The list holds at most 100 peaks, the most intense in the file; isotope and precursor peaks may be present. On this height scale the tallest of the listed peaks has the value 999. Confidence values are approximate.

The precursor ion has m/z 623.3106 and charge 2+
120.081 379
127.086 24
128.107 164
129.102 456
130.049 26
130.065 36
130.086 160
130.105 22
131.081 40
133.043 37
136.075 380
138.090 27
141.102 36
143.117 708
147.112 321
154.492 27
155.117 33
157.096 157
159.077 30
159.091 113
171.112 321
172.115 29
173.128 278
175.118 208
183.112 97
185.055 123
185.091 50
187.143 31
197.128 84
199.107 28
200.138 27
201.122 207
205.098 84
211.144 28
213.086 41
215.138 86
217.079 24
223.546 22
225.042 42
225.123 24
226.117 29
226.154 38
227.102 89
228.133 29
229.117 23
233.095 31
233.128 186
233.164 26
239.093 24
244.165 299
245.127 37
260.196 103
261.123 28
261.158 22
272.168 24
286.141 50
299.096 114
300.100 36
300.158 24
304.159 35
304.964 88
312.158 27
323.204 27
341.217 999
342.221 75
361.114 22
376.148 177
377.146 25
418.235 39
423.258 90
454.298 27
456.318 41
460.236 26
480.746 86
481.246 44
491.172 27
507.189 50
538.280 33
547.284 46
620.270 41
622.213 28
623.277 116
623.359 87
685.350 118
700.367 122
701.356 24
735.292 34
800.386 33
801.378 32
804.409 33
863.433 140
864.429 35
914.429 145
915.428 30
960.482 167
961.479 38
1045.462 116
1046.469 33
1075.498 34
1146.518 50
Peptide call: GLDPYN[Deamidated]MLPPK [95%]
Mods: deamidation on N6 | Error: -3.6 ppm | Explained intensity: 56% | Cleavages seen: 8 of 10 | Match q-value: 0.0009 | Stretches of unproven order: G1-L2, N6-M7
Marked peaks: 129.102 y1-H2O | 130.086 y1-NH3 | 136.075 immonium Y | 143.117 a2 | 147.112 y1 | 171.112 b2 | 172.115 b2 isotope | 185.091 DP-CO internal | 201.122 LD-CO internal | 211.144 LP internal | 213.086 DP internal | 226.154 y2-H2O | 229.117 LD internal | 233.128 PY-CO internal | 244.165 y2 | 261.123 PY internal | 286.141 b3 | 323.204 y3-H2O | 341.217 y3 | 342.221 y3 isotope | 376.148 DPY internal | 454.298 y4 | 480.746 y8 2+ | 481.246 y8 2+ isotope | 491.172 DPYN[Deamidated] internal | 507.189 PYN[Deamidated]M internal | 620.270 PYN[Deamidated]ML internal | 700.367 y6 | 863.433 y7 | 864.429 y7 isotope | 960.482 y8 | 961.479 y8 isotope

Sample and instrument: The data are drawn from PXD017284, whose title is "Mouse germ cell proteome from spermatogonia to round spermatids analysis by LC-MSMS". Species of origin: Mus musculus. The sample: material: male germ cells; fraction: fraction 2. For digestion, trypsin was used. The peptide ions were fragmented by HCD; the mass spectrometer was Q Exactive HF.